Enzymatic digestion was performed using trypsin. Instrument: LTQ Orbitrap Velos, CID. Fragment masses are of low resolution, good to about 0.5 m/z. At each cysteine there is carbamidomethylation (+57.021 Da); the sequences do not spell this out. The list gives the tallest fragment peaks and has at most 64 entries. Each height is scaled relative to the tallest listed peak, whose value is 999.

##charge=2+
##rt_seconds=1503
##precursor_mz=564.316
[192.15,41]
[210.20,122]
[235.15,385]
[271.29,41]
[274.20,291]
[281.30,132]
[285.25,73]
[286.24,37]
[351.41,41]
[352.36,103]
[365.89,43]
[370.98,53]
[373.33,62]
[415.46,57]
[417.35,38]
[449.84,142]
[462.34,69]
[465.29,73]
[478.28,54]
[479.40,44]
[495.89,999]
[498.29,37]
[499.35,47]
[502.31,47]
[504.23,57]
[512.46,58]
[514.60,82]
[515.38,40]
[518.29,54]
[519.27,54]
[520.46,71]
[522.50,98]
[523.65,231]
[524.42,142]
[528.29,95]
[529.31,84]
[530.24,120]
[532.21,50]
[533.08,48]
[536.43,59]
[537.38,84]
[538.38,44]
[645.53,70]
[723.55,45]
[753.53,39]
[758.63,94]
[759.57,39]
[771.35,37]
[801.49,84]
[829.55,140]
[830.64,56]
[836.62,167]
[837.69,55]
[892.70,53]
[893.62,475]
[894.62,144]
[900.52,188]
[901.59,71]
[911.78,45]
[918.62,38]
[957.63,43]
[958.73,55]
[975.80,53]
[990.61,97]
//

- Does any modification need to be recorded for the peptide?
  Affirmative: a heavy SILAC label on K12.

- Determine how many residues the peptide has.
  Residue count: 12.

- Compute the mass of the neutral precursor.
  It comes to 1126.617 Da, via (m/z − 1.00728) × 2.

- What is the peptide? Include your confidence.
  HPGLGNSIAAGK[+6.0201] (99%)

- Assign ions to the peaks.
  y2 (210.20); y3 (281.30); y4 (352.36); y5 (465.29); y8 (723.55); y9 (836.62); y10 (893.62); y11 (990.61); y11++ (495.89); b2 (235.15); b5 (462.34); b10 (918.62); y2-H2O (192.15); b3-H2O (274.20); b9-H2O (829.55); b10-H2O (900.52); b11-H2O (957.63); b9-H2O isotope (830.64); y9 isotope (837.69); y10 isotope (894.62)

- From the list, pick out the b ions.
  b2, b5 and b10.

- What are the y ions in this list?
  y2, y3, y4, y5, y8, y9, y10 and y11.

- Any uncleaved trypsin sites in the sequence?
  Missed cleavages: none.